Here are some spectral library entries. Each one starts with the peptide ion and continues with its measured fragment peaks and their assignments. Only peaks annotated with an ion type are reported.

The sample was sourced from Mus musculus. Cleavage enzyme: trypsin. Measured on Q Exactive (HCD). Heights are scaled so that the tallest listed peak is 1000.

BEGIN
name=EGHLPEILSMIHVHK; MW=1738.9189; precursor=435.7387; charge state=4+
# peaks
129.102: 110 [y1-H2O]
130.087: 100 [y1-NH3]
147.113: 280 [y1]
173.130: 122 [LS-CO internal]
183.149: 873 [LP-CO internal]
201.124: 135 [LS internal]
211.144: 174 [LP internal]
266.162: 129 [y2-H2O]
284.171: 285 [y2]
306.122: 547 [b3-H2O]
324.131: 393 [b3]
417.225: 87 [y7-H2O 2+]
419.204: 1000 [b4-H2O]
426.231: 396 [y7 2+]
473.764: 339 [y8-H2O 2+]
482.775: 407 [y8 2+]
520.298: 315 [y4]
534.273: 93 [b5]
633.381: 125 [y5]
645.297: 538 [b6-H2O]
663.311: 328 [b6]
764.425: 161 [y6]
851.455: 170 [y7]
END
Estimated confidence: 99%